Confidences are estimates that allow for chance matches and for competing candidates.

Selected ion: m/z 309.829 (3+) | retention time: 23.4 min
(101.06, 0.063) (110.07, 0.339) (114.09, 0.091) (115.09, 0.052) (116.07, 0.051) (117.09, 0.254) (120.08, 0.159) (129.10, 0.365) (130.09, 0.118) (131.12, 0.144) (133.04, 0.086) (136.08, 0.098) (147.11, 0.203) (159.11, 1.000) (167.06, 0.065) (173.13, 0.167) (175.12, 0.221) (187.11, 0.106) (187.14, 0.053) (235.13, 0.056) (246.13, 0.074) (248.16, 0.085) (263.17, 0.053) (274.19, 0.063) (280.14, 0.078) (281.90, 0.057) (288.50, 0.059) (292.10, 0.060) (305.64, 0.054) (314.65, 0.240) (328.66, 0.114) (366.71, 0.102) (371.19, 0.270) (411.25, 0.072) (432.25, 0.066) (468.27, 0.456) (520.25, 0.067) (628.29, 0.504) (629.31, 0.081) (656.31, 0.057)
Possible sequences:
1. SVLC[Carbamidomethyl]GHVR	90%
Modifications: carbamidomethylation on C4 | Calculated monoisotopic mass: 926.4756 Da | Intensity explained: 53% | Cleavages seen: 6 of 7 | Source protein: WD repeat-containing protein 81 (Wdr81, A0A9J7GD94) | Species: Cricetulus griseus
Matched peaks: 159.11 = a2 | 628.29 = y5 | 468.27 = y4 | 110.07 = imm. H | 371.19 = y6(2+) | 314.65 = y5(2+) | 175.12 = y1 | 187.11 = b2 | 133.04 = imm. C(cam) | 411.25 = y3 | 274.19 = y2

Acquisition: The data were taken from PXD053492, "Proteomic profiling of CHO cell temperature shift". Source organism: Cricetulus griseus. Sample conditions: strain: CHO-K1 (monoclonal antibody producing); material: cells; medium: SFM-II; treatment: 37 °C (no shift). Protein cleavage by trypsin. Fragmentation: HCD; instrument: Orbitrap Eclipse.